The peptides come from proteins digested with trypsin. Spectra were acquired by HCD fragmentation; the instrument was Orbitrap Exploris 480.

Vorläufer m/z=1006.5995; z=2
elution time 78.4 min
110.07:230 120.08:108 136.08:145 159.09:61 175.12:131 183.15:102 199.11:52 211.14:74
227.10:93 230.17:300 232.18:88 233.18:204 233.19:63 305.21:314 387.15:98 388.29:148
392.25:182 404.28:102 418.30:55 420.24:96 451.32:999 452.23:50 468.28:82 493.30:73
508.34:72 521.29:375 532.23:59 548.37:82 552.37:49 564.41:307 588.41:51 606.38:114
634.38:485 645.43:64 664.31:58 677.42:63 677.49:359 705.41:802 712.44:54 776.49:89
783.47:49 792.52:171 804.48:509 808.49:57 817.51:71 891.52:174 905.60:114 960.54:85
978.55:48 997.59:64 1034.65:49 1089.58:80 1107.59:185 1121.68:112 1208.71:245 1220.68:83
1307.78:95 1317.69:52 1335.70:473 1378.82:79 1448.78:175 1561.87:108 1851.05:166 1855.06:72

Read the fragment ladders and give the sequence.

From precursor m/z 1006.5995 and charge 2+, the neutral mass comes to 2011.184 Da.

With water plus a proton (19.018) as the starting point, the y ladder from the C-terminus reads:
y1 451.32: +432.30 = K(+304.21)
y2 564.41: +113.09 = L/I
y3 677.49: +113.08 = L/I
y4 792.52: +115.03 = D
y5 905.60: +113.08 = L/I
y6 1034.65: +129.05 = E
y7 1121.68: +87.03 = S
y8 1208.71: +87.03 = S
y9 1307.78: +99.07 = V
y10 1378.82: +71.04 = A
Last y ion to MH+: 633.37 = a stretch of undetermined residues

b ions: N-terminus first, starting mass one proton (1.007):
b1 392.25: +391.24 = S with the terminal +304.21
b2 521.29: +129.04 = E
b3 634.38: +113.09 = L/I
b4 705.41: +71.03 = A
b5 804.48: +99.07 = V
b6 891.52: +87.04 = S
b7 978.55: +87.03 = S
b8 1107.59: +129.04 = E
b9 1220.68: +113.09 = L/I
b10 1335.70: +115.02 = D
b11 1448.78: +113.08 = L/I
b12 1561.87: +113.09 = L/I
Delta mass, final b ion to full peptide (MH+ minus water): 432.31 = K(+304.21)

The spectrum matches [TMTpro]-SELAVSSELDLLK[TMTpro], whose calculated mass is 2011.170 Da. These steps cannot tell L from I.

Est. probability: 0.99
Labelled peaks:
y1 451.32
b4 705.41
b5 804.48
b3 634.38
b10 1335.70
b2 521.29
y3 677.49
whole tag 305.21
y2 564.41
y8 1208.71
b8 1107.59
b1 392.25
b11 1448.78
b6 891.52
y4 792.52
y5 905.60
a3 606.38
y7 1121.68
b12 1561.87
y9 1307.78
a5 776.49
b7-H2O 960.54
b9 1220.68
b8-H2O 1089.58
y10 1378.82
a2 493.30
precursor-H2O^2 997.59
a4 677.42
b10-H2O 1317.69
y6 1034.65
b7 978.55